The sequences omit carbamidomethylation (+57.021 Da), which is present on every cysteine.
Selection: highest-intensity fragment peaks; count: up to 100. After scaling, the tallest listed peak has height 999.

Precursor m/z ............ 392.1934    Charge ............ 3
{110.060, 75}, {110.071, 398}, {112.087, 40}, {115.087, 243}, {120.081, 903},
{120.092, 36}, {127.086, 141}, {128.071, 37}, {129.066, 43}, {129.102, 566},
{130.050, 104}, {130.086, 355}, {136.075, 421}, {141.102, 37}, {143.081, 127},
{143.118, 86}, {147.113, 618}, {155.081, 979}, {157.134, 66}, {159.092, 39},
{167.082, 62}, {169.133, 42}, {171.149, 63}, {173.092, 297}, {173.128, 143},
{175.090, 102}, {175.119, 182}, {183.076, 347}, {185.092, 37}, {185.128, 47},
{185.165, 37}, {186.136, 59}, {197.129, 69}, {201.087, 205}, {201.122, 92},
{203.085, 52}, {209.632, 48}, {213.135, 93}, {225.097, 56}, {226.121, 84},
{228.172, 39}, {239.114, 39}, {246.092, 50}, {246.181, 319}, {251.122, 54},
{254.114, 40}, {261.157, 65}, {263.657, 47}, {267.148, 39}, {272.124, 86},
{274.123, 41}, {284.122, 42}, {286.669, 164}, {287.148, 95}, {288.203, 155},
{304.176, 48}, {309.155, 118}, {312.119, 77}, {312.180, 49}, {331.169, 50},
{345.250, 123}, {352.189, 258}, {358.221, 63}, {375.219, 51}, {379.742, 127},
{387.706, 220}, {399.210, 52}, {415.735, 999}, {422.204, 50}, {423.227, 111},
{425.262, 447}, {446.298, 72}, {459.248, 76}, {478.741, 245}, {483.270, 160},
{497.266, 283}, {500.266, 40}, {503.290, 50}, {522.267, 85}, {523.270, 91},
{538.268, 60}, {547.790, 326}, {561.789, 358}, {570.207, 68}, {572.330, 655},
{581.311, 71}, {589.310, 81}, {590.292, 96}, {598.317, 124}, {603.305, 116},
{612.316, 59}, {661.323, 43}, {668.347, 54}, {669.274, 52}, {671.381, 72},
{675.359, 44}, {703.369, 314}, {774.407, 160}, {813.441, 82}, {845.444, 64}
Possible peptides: {"EAEAAMFHRL": 0.99}
Modifications: none
Chemical formula: C51H79N15O15S
Calculated mass: 1173.5601 Da
Mass error: -1.5 ppm
Backbone bonds with an ion: 8 of 9
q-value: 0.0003
Specificity: one end was not made by the enzyme
Peak labels: 288.203 = y2; 425.262 = y3; 213.135 = y3++; 572.330 = y4; 286.669 = y4++; 703.369 = y5; 352.189 = y5++; 774.407 = y6; 387.706 = y6++; 845.444 = y7; 423.227 = y7++; 523.270 = y9++; 201.087 = b2; 478.741 = y8-H2O++; 183.076 = b2-H2O; 312.119 = b3-H2O; 173.092 = a2; 254.114 = internal AEA-H2O; 272.124 = internal AEA; 274.123 = internal AAM; 110.071 = imm(H); 112.087 = imm(R-NH3); 120.081 = imm(F)

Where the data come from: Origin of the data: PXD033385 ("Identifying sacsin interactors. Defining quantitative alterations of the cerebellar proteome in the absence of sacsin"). Species listed for the study: Homo sapiens and Mus musculus. Sample conditions: strain: C57BL/6; material: cerebellum; genotype: Sacs knockout; extract: whole tissue lysate (8 M urea); method: Orbitrap Exploris 480. The proteins underwent trypsin digestion. Note that fragmentation was by HCD.